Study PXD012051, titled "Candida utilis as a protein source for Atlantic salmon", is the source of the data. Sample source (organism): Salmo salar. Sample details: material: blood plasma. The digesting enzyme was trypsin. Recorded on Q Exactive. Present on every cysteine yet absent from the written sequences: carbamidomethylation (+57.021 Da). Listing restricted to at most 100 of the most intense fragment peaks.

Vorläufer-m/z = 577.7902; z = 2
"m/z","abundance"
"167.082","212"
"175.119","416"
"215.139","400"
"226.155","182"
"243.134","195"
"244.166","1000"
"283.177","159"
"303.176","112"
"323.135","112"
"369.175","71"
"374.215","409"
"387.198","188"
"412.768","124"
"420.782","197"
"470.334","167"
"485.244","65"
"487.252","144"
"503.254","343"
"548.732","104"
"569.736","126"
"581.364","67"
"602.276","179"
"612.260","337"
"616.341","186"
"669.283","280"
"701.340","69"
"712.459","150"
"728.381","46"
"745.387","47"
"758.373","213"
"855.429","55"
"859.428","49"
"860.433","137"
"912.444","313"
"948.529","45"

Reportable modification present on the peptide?
No, none.

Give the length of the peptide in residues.
Residue count: 11.

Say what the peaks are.
244.166 (y2 +PK), 487.252 (y4 +QD), 602.276 (y5 +D), 701.340 (y6 +V), 758.373 (y7 +G), 855.429 (y8 +P), 912.444 (y9 +G), 243.134 (b2 +LE), 226.155 (y2-H2O), 215.139 (a2), 369.175 (int PGVD), 612.260 (int PGVDQD)

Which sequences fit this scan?
LEGPGVDQDPK 99%

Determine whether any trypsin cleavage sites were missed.
Missed sites: 0.